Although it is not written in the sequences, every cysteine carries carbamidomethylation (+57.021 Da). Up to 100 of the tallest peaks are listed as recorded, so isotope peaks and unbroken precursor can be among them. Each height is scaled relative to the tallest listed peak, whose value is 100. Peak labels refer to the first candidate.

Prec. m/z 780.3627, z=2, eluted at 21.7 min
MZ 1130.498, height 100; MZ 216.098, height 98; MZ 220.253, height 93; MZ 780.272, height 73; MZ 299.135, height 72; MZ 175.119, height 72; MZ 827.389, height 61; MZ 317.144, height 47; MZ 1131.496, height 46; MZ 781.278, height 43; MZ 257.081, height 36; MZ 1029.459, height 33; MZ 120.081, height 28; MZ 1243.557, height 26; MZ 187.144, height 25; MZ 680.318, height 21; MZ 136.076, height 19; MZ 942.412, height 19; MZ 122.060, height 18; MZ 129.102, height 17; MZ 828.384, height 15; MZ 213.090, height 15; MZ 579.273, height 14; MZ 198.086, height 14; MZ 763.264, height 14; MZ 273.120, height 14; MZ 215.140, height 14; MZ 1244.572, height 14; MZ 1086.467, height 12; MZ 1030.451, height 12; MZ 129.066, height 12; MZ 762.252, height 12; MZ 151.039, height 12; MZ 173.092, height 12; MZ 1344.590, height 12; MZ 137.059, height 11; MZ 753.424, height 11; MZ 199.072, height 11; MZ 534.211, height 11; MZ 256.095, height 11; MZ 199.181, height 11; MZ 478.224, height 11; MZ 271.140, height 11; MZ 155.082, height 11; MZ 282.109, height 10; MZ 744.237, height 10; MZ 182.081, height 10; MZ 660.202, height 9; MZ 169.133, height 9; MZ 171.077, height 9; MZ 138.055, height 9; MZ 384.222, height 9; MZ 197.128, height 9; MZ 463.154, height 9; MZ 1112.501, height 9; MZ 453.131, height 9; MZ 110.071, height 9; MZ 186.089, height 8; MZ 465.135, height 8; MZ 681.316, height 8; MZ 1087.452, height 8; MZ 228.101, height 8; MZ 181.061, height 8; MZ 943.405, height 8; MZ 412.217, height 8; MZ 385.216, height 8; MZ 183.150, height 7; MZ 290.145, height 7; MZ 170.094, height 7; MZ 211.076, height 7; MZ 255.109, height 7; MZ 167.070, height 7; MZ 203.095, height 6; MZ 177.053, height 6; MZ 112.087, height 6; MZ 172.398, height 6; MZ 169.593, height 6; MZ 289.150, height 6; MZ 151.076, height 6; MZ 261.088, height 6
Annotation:
175.119  y1
290.145  y2
478.224  y4
579.273  y5
680.318  y6
827.389  y7
942.412  y8
1029.459  y9
1130.498  y10
216.098  b2
317.144  b3
273.120  y2-NH3
198.086  b2-H2O
199.072  b2-NH3
299.135  b3-H2O
412.217  b4-H2O
289.150  a3
187.144  int(TI-CO)
197.128  int(TI-H2O)
215.140  int(TI)
112.087  immonium R-NH3
120.081  immonium F
681.316  y6 13C
1131.496  y10 13C
Likeliest peptide: TNTITSDFTTSTDR [0.99]
Chemical formula: C63H102N18O28 | Error: -0.2 ppm | Share of listed intensity explained: 49% | Bond coverage: 11 of 13 | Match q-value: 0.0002 | Residues the ladder does not order: T1-N2, S11-T12

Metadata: This one is from Saccharomyces cerevisiae. Experimental condition: strain: BY4741; material: anti-HA immunoprecipitate of cell lysate; genotype: wild type; treatment: anti-HA immunoprecipitation; medium: YPD; extract: in-gel tryptic digest. enzyme=trypsin. Instrument: Q Exactive HF, HCD.